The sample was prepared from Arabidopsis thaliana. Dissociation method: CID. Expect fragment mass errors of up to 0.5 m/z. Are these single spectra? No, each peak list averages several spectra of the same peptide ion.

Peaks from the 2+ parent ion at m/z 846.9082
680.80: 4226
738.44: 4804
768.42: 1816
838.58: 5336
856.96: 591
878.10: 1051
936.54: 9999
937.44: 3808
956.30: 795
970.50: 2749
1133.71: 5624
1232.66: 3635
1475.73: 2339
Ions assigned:
b8	936.54
b11-H3PO4	1133.71
b13++	738.44
b12++	680.80
b8 iso1	937.44
b13	1475.73
Top candidate: [Dimethyl]-ALSTS[Phospho]K[Dimethyl]PDPVVEDQA, 0.40; [Dimethyl]-ALS[Phospho]TSK[Dimethyl]PDPVVEDQA, 0.25; [Dimethyl]-ALST[Phospho]SK[Dimethyl]PDPVVEDQA, 0.20
The fragments leave the site open.
Organism: Arabidopsis thaliana